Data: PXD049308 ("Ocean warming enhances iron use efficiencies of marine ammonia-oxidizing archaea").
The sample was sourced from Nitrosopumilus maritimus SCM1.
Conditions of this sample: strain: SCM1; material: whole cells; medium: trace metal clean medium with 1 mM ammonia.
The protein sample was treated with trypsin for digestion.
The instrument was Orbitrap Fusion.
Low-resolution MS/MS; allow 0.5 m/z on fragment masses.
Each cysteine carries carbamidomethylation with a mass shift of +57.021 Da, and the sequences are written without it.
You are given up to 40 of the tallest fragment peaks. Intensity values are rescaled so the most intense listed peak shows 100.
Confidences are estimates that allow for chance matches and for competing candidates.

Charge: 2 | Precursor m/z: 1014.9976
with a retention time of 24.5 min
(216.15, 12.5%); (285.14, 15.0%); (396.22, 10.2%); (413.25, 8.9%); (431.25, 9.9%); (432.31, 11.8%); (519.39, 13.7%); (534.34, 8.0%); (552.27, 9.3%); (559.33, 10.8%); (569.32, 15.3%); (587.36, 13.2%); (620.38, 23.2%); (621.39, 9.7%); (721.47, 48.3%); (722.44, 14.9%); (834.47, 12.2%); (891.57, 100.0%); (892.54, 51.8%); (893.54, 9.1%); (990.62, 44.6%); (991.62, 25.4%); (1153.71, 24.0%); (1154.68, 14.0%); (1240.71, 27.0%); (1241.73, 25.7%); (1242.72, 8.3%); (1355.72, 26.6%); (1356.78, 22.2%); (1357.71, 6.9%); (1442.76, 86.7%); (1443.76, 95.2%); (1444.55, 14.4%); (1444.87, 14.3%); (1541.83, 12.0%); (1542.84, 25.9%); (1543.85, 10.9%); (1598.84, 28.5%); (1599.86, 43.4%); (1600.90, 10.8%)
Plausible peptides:
1) GASSQGVSDSYVGLTTSGSIR - very high, 99%
Theoretical neutral mass: 2027.9760 Da | Cleavages seen: 14 of 20 | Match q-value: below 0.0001 | Source protein: Blue (type 1) copper domain-containing protein (Nmar_0004, A9A4Z5) | Position in protein: 175-195 | Organism: Nitrosopumilus maritimus
Fragment annotation:
y4: 432.31
y5: 519.39
y6: 620.38
y7: 721.47
y8: 834.47
y9: 891.57
y10: 990.62
y11: 1153.71
y12: 1240.71
y13: 1355.72
y14: 1442.76
y15: 1541.83
y16: 1598.84
b3: 216.15
b5: 431.25
b7: 587.36
b4-H2O: 285.14
b5-H2O: 413.25
b7-H2O: 569.32
a7: 559.33
y6 isotope: 621.39
y7 isotope: 722.44
y9 isotope: 892.54
y10 isotope: 991.62
y11 isotope: 1154.68
y12 isotope: 1241.73
y13 isotope: 1356.78
y14 isotope: 1443.76